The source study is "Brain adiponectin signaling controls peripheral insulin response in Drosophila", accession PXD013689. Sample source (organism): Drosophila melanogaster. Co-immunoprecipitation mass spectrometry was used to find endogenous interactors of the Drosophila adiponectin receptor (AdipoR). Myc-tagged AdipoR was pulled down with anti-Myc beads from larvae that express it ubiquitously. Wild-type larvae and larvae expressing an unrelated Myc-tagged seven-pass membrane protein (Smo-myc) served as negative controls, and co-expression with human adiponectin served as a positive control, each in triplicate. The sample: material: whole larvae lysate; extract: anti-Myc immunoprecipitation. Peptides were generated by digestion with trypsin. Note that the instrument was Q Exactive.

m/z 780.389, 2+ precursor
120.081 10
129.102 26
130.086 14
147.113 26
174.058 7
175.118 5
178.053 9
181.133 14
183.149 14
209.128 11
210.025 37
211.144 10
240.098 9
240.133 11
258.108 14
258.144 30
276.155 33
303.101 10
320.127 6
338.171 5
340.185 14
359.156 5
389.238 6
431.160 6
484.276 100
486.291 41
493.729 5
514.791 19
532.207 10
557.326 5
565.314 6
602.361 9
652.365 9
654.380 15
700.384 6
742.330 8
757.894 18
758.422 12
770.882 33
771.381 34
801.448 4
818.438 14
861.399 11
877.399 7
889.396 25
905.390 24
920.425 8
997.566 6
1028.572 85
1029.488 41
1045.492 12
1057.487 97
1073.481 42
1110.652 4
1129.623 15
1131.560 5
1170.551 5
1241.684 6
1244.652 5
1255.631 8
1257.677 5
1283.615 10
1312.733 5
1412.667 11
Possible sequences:
1. (+42.01)-MEQTPITDAEKVR, 99%
Modified residues: acetylation on the N-terminus; Monoisotopic mass: 1558.7661 Da; Matched intensity: 21%; Backbone bonds with an ion: 7 of 12; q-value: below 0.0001; Protein: F-actin-capping protein subunit alpha (cpa, Q9W2N0); Protein positions: 1-13; Organism: Drosophila melanogaster; Measured neutral mass: 1558.763 Da
Annotation: 174.06: b1, 175.12: y1, 303.10: b2, 359.16: internal EQT, 431.16: b3, 514.79: y9^2, 532.21: b4, 565.31: y10^2, 602.36: y5, 771.38: prec-18^2, 818.44: y7, 1028.57: y9, 1129.62: y10, 1257.68: y11